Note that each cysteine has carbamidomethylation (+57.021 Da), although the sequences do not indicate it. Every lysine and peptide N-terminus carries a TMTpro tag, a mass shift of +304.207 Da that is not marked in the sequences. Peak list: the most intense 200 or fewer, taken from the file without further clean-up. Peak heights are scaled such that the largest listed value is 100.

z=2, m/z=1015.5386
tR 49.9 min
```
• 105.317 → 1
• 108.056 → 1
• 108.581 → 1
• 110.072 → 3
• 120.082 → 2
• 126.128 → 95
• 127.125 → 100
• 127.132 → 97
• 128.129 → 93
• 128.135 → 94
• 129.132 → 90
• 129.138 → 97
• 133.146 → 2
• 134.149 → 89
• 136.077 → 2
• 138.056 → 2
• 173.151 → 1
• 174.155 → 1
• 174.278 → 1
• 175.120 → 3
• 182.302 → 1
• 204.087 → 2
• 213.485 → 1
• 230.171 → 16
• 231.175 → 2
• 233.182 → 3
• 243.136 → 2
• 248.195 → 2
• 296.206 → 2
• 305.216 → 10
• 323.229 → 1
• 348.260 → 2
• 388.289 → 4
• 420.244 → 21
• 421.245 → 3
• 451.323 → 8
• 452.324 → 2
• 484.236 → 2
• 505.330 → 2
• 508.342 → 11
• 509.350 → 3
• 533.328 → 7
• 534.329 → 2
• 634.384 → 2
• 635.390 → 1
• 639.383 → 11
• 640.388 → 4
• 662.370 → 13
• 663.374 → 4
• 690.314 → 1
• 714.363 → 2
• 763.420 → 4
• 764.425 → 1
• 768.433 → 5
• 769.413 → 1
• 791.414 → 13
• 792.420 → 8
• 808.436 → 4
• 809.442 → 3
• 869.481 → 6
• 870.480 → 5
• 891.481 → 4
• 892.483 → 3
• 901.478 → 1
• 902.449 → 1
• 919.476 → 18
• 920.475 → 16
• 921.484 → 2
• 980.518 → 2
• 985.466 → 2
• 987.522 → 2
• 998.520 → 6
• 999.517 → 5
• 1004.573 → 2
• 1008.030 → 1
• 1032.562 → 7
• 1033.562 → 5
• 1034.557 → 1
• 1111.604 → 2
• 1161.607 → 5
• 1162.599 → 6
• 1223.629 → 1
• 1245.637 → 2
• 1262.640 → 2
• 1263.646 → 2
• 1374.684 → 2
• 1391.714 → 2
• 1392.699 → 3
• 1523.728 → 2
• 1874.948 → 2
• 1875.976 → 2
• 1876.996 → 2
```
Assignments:
127.125  reporter
127.132  reporter
129.138  reporter
126.128  reporter
128.135  reporter
128.129  reporter
129.132  reporter
134.149  reporter
420.244  b(1)
919.476  b(5)
920.475  b(5) isotope
662.370  b(3)
791.414  b(4)
508.342  y(2)
639.383  y(3)
305.216  intact tag
451.323  y(1)
792.420  b(4) isotope
533.328  b(2)
1032.562  b(6)
869.481  y(5)
998.520  y(6)
1033.562  b(6) isotope
1161.607  b(7)
768.433  y(4)
999.517  y(6) isotope
870.480  y(5) isotope
891.481  a(5)
763.420  a(4)
640.388  y(3) isotope
663.374  b(3) isotope
421.245  b(1) isotope
892.483  a(5) isotope
509.350  y(2) isotope
634.384  a(3)
1263.646  b(8) isotope
1262.640  b(8)
1111.604  y(7)
243.136  int. LE
452.324  y(1) isotope
1374.684  b(9)-NH3
1245.637  b(8)-NH3
1391.714  b(9)
505.330  a(2)
534.329  b(2) isotope
921.484  b(5) 2nd isotope
980.518  y(6)-H2O
133.146  reporter
764.425  a(4) isotope
901.478  b(5)-H2O
635.390  a(3) isotope
902.449  b(5)-NH3
1034.557  b(6) 2nd isotope
Peptide call: DLEEQIETEMGK
Estimated probability: 0.99
Lower-ranked matches: nothing close
PTMs: only the fixed ones; Formula: C74[13C]14H146N16[15N]4O31S; Calculated mass: 2029.0535 Da; Error: +4.5 ppm; Bond coverage: 11 of 11; Protein match: Coiled-coil domain-containing protein 22 (Ccdc22, Q9JIG7); Residues: 586-597; Measured neutral mass: 2029.063 Da; Order not shown by the fragments: none

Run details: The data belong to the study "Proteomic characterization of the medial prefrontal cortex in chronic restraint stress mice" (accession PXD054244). The sample comes from Mus musculus. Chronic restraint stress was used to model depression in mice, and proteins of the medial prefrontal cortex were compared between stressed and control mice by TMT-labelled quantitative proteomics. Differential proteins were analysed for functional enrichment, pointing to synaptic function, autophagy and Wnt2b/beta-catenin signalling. Recorded for this sample: material: medial prefrontal cortex. Enzyme: trypsin. Data acquired on Orbitrap Fusion Lumos.